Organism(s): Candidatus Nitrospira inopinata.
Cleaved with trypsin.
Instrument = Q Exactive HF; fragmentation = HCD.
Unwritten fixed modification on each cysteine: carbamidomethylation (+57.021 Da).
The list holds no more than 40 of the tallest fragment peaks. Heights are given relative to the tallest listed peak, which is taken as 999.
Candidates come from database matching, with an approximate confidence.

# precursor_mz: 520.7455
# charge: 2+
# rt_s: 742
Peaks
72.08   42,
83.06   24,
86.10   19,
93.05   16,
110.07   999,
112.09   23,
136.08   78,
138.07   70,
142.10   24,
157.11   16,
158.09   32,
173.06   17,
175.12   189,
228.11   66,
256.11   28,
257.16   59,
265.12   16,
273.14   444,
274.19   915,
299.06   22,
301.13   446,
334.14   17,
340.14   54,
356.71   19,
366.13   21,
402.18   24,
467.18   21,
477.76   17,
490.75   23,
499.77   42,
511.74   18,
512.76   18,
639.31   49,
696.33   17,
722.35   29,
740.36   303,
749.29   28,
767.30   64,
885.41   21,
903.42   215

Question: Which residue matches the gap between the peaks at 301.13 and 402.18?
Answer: Spacing 101.05 -> threonine (T), residue mass 101.05.

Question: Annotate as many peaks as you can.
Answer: 175.12 y1 +R, 274.19 y2 +V, 639.31 y5 +SYD, 740.36 y6 +T, 903.42 y7 +Y, 301.13 b2 +HY, 402.18 b3 +T, 767.30 b6 +SYD, 157.11 y1-H2O, 158.09 y1-NH3, 257.16 y2-NH3, 722.35 y6-H2O, 885.41 y7-H2O, 749.29 b6-H2O, 273.14 a2, 511.74 precursor-H2O²⁺, 265.12 internal-YT, 366.13 internal-SYD, 467.18 internal-TSYD, 72.08 imm V, 110.07 imm H, 112.09 imm R-NH3, 136.08 imm Y

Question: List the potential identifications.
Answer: HYTSYDVR, probability 0.99

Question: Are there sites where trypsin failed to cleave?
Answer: There are none.